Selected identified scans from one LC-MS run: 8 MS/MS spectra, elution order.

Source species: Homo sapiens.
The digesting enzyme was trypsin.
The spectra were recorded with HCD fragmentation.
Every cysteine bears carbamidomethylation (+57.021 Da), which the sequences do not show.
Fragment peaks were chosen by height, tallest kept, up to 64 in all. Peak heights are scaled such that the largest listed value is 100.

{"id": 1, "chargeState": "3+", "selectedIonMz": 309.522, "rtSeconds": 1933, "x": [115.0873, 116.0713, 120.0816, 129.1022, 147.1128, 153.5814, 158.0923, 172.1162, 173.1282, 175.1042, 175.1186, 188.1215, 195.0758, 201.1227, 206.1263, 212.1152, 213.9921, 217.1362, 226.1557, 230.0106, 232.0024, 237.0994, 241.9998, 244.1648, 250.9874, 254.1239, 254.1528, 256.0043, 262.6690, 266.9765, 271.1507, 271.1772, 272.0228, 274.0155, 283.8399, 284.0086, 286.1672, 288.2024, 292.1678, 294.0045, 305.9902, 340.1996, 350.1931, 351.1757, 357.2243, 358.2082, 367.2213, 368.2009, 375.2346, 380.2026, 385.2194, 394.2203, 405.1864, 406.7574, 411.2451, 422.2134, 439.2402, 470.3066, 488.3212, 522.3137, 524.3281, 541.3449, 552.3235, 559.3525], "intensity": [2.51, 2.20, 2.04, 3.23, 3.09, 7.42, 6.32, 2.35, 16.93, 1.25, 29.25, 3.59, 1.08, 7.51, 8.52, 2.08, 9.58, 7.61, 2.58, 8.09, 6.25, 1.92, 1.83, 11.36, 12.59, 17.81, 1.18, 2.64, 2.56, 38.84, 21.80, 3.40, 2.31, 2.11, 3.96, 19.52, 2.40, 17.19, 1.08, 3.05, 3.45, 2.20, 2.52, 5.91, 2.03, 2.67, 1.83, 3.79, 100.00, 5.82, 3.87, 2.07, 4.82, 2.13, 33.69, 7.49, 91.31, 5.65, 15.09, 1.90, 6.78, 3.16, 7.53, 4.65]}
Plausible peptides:
- NRPALSLR	confident
Annotation: y3 at 375.2346, b4 at 439.2402, a4 at 411.2451, y1 at 175.1186, b2 at 271.1507, b2-NH3 at 254.1239, y2 at 288.2024, internal-LS-CO at 173.1282, y4 at 488.3212, b5 at 552.3235, internal-LS at 201.1227, b4-NH3 at 422.2134, a5 at 524.3281, y1-NH3 at 158.0923, b3-NH3 at 351.1757, y4-H2O at 470.3066, y5 at 559.3525, b3 at 368.2009, y3^2 at 188.1215, y2-NH3 at 271.1772, y5-H2O at 541.3449, y3-NH3 at 358.2082, b3-H2O at 350.1931, y7^2 at 406.7574, y3-H2O at 357.2243

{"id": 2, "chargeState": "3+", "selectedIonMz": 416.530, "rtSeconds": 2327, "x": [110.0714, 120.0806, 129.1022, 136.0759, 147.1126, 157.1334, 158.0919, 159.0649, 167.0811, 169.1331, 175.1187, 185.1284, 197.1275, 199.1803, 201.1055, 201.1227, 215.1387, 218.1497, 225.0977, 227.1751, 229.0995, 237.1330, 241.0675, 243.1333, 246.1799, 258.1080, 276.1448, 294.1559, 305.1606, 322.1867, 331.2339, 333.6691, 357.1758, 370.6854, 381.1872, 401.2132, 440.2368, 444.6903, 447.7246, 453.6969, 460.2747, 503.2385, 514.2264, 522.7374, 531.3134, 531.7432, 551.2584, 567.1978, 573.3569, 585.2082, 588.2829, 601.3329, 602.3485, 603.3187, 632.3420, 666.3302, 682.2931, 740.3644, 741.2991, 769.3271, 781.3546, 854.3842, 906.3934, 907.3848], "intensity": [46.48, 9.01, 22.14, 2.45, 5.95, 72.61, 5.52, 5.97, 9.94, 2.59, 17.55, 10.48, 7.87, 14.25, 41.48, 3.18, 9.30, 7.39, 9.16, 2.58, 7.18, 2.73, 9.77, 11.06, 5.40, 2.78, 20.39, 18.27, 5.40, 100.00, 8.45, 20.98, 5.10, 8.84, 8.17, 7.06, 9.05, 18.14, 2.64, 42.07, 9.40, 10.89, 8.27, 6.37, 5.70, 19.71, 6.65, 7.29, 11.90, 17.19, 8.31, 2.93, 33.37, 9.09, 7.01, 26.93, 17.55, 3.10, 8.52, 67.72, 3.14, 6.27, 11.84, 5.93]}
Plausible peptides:
- ALGVHSMNDFR as its M+1 isotope	fairly confident
Annotation: y2 at 322.1867, a2 at 157.1334, y6 at 769.3271, immonium H at 110.0714, y7^2 at 453.6969, y9^2 at 531.7432, internal-GVH at 294.1559, y7-H2O^2 at 444.6903, y1 at 175.1187, y5 at 682.2931, y7 at 906.3934, y8^2 at 503.2385, b2 at 185.1284, internal-HS at 225.0977, immonium F at 120.0806, y10^2 at 588.2829, internal-GVHS at 381.1872, y4 at 551.2584, y9-H2O^2 at 522.7374, y1-NH3 at 158.0919, y2-NH3 at 305.1606, internal-VH at 237.1330

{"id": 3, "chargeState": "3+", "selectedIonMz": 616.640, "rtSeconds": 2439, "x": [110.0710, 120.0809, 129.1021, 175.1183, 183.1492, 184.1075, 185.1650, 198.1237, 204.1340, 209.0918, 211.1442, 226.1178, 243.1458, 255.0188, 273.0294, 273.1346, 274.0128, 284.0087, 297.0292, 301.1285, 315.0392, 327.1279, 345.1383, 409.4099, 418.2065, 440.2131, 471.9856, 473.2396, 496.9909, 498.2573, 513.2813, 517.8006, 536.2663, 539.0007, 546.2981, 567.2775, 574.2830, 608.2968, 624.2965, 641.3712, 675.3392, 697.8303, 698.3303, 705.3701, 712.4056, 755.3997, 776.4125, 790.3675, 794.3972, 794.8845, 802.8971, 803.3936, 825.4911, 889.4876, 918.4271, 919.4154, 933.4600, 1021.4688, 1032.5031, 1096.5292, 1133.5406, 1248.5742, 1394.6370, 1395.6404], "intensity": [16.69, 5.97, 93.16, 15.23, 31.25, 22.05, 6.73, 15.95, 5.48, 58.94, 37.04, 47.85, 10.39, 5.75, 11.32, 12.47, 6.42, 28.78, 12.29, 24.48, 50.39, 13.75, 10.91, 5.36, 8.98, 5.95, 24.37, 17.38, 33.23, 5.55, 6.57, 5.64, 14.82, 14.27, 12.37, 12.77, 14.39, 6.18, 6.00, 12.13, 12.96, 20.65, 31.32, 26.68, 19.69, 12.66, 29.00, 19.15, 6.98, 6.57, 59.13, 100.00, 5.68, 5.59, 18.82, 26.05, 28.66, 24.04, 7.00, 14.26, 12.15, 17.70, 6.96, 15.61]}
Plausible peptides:
- NKPLFDTIQ(deam)DEKNER	confident
Annotation: y13^2 at 803.3936, b2-NH3 at 226.1178, y11^2 at 698.3303, y7 at 919.4154, y6 at 790.3675, y10 at 1248.5742, internal-PLFD at 473.2396, y11 at 1395.6404, y1 at 175.1183, y5 at 675.3392, y9^2 at 567.2775, y4 at 546.2981, y9 at 1133.5406, b2 at 243.1458, y3 at 418.2065, y8 at 1032.5031, y13-H2O^2 at 794.3972, y13-NH3^2 at 794.8845, immonium F at 120.0809

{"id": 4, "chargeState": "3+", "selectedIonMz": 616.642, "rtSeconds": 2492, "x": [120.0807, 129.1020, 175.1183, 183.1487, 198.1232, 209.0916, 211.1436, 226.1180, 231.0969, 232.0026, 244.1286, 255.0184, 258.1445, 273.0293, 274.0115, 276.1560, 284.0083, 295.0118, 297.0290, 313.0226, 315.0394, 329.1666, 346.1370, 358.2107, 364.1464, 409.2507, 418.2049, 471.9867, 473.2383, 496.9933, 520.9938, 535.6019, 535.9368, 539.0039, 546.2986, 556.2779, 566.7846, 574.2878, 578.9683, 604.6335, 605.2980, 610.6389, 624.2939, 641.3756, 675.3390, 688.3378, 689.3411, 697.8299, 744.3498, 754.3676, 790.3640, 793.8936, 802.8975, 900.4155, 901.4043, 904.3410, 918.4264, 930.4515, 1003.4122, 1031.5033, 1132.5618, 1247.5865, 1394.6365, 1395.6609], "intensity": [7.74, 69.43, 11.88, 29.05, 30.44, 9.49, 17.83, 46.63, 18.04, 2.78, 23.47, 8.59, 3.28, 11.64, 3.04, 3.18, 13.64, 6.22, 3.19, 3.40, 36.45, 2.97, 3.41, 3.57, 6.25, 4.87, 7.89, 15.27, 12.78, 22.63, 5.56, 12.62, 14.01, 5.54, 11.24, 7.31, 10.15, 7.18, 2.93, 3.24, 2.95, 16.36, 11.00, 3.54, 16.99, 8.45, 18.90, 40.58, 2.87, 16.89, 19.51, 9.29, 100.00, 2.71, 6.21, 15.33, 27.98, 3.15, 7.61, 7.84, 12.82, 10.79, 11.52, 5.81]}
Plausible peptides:
- N(deam)KPLFDTIQDEKNER	confident
Annotation: y13^2 at 802.8975, b2-H2O at 226.1180, y11^2 at 697.8299, internal-PL-CO at 183.1487, y7 at 918.4264, b2 at 244.1286, y6 at 790.3640, internal-PL at 211.1436, y5 at 675.3390, y12^2 at 754.3676, p-H2O^3 at 610.6389, y13^3+i at 535.9368, y9 at 1132.5618, internal-PLFD at 473.2383, y13^3 at 535.6019, y1 at 175.1183, y11 at 1394.6365, y4 at 546.2986, y10^2 at 624.2939, y10 at 1247.5865, y9^2 at 566.7846, y13-H2O^2 at 793.8936, y3 at 418.2049, y8 at 1031.5033, immonium F at 120.0807, internal-PLFDT at 574.2878, internal-FDT at 364.1464, y7-NH3 at 901.4043, internal-PLF at 358.2107, internal-FDT-H2O at 346.1370, internal-EK at 258.1445, y5-H2O^2 at 329.1666, y7-H2O at 900.4155

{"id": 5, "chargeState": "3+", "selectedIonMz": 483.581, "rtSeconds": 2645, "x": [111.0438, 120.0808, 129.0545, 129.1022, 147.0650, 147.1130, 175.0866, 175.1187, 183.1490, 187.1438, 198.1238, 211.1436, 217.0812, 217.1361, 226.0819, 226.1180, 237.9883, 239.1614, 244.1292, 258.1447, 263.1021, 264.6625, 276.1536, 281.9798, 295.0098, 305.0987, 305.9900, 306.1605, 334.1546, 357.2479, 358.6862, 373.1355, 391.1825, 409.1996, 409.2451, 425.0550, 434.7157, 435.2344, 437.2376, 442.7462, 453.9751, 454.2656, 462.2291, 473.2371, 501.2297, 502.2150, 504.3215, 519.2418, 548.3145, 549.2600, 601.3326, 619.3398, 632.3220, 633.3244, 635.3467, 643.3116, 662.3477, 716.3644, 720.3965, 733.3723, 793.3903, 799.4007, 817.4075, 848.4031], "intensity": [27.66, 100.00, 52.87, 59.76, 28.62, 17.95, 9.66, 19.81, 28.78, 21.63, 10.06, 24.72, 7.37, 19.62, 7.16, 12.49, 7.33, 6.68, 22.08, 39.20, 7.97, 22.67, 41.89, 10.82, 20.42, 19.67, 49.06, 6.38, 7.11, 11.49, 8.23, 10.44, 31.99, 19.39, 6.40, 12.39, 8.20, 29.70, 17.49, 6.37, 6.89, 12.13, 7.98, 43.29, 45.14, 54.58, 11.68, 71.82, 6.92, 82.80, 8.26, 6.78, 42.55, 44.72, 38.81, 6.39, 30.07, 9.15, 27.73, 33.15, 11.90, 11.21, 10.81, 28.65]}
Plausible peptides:
- N(deam)KPLFDTIQDEK	confident
Annotation: immonium F at 120.0808, y4 at 519.2418, y1-H2O at 129.1022, y4-NH3 at 502.2150, y4-H2O at 501.2297, internal-PLFD at 473.2371, y5 at 632.3220, y2 at 276.1536, y2-H2O at 258.1447, y6 at 733.3723, y3 at 391.1825, internal-PL-CO at 183.1490, y7 at 848.4031, internal-PL at 211.1436, b2 at 244.1292, y1 at 147.1130, b4-NH3 at 437.2376, b2-H2O at 226.1180, b4 at 454.2656, b7-H2O at 799.4007, b7 at 817.4075, internal-QDE at 373.1355, b6 at 716.3644, b5 at 601.3326, b6^2 at 358.6862, internal-FD at 263.1021, internal-DT at 217.0812

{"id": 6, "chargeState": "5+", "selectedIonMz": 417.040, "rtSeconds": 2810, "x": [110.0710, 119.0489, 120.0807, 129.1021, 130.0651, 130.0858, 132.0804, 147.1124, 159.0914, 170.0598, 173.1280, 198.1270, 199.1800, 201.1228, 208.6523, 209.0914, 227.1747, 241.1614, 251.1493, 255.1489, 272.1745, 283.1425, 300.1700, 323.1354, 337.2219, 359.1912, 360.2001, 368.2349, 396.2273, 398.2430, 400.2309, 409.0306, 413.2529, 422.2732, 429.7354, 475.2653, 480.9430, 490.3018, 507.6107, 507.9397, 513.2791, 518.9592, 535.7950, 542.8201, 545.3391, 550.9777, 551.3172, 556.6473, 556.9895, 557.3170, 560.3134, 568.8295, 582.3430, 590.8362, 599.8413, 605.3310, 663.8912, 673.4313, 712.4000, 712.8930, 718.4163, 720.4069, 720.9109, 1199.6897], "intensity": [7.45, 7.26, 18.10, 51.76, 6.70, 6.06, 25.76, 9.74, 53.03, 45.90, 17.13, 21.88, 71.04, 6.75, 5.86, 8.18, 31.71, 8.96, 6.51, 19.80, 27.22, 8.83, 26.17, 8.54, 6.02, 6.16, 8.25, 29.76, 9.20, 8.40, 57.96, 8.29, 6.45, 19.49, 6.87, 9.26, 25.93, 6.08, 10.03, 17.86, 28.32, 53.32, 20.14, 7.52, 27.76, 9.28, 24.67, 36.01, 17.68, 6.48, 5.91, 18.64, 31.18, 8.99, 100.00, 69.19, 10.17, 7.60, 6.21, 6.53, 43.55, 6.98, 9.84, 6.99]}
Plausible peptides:
- WLIIN(deam)NKPEEGLKELRK	fairly confident
- WLIINN(deam)KPEEGLKELRK	doubtful
Annotation (top candidate): y10^2 at 599.8413, y10^3 at 400.2309, immonium W at 159.0914, y1-H2O at 129.1021, y4 at 545.3391, a2 at 272.1745, b2 at 300.1700, y12^3 at 480.9430, y9^2 at 551.3172, y7^2 at 422.2732, y11^2 at 663.8912, y12^2 at 720.9109, y1 at 147.1124, y10-H2O^2 at 590.8362, y5 at 673.4313, b3 at 413.2529, y12-NH3^2 at 712.4000, y1-NH3 at 130.0858, y5^2 at 337.2219, y3^2 at 208.6523

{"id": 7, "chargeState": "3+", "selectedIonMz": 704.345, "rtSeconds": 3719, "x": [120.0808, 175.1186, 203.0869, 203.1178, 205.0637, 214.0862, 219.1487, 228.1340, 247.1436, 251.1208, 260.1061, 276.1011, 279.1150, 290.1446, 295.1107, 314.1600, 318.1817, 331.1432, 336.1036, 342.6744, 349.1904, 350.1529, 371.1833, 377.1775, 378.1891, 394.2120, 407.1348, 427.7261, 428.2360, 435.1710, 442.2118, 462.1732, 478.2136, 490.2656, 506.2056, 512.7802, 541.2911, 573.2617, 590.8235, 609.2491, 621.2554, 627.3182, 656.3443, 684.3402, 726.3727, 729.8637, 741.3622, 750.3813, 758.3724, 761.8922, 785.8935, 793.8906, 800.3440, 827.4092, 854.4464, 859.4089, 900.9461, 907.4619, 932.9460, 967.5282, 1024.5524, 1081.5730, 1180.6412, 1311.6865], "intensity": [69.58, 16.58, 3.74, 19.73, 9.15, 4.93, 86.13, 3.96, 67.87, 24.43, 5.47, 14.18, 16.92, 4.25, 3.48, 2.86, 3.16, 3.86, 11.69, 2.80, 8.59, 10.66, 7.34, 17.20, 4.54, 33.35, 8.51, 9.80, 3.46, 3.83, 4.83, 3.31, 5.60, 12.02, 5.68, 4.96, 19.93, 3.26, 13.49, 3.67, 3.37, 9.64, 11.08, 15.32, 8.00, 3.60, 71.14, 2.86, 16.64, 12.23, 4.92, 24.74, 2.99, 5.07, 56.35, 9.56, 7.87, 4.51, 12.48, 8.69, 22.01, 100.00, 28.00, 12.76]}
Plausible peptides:
- FVFMAGM(ox)MVGGILGGHLSDR	confident
Annotation: y11 at 1081.5730, a2 at 219.1487, y7 at 741.3622, immonium F at 120.0808, b2 at 247.1436, y8 at 854.4464, b3 at 394.2120, y12 at 1180.6412, y16^2 at 793.8906, internal-FM-CO at 251.1208, y10 at 1024.5524, y11^2 at 541.2911, y3 at 377.1775, internal-FM at 279.1150, y15^2 at 758.3724, y1 at 175.1186, y6 at 684.3402, internal-AGM(ox) at 276.1011, y12^2 at 590.8235, y13 at 1311.6865, y18^2 at 932.9460, y16-CH4SO^2 at 761.8922, y4 at 490.2656, internal-GM(ox)M at 336.1036, y13^2 at 656.3443, internal-FMA at 350.1529, y8^2 at 427.7261, y5 at 627.3182, y17^2 at 859.4089, internal-GM(ox) at 205.0637, y9 at 967.5282, y15-CH4SO^2 at 726.3727, y18-CH4SO^2 at 900.9461, y7^2 at 371.1833, internal-MAG at 260.1061, y17-CH4SO^2 at 827.4092, y10^2 at 512.7802, y2 at 290.1446, internal-GGI at 228.1340, internal-GM(ox)MV at 435.1710, y14^2 at 729.8637, b7 at 800.3440, y5^2 at 314.1600, y6^2 at 342.6744

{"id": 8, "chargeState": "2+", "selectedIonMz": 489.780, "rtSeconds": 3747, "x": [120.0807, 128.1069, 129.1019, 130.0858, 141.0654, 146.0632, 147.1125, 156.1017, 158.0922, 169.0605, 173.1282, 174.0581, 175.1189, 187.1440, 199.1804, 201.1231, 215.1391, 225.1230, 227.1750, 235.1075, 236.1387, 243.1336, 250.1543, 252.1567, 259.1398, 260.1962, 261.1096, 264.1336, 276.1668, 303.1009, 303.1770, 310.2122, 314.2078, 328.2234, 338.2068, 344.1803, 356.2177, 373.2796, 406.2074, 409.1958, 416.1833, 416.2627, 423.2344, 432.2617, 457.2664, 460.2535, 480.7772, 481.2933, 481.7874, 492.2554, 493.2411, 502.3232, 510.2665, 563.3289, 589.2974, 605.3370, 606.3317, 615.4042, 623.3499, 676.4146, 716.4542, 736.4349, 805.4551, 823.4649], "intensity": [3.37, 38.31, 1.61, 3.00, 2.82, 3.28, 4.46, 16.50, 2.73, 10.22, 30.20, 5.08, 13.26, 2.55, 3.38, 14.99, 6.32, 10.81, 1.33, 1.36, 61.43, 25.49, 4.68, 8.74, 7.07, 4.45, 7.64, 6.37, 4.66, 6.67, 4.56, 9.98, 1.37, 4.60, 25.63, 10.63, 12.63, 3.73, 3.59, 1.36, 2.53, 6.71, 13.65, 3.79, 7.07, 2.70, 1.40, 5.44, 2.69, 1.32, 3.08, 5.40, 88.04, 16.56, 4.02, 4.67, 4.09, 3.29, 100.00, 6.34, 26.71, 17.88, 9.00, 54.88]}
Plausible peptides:
- (ac)-ISLLSFTR	fairly confident
Annotation: y5 at 623.3499, y4 at 510.2665, y7 at 823.4649, a1 at 128.1069, internal-SL-CO at 173.1282, b3-H2O at 338.2068, b2 at 243.1336, y6 at 736.4349, b1 at 156.1017, internal-SL at 201.1231, y3 at 423.2344, y1 at 175.1189, b3 at 356.2177, b2-H2O at 225.1230, y7-H2O at 805.4551, y2-NH3 at 259.1398, a2 at 215.1391, y5-H2O at 605.3370, y2 at 276.1668, a3 at 328.2234, y5-H2O^2 at 303.1770, y3-NH3 at 406.2074, internal-LL-CO at 199.1804, immonium F at 120.0807, y4-NH3 at 493.2411, y1-NH3 at 158.0922, p-H2O^2 at 480.7772, internal-SLL at 314.2078, internal-SF at 235.1075, internal-LL at 227.1750, y4-H2O at 492.2554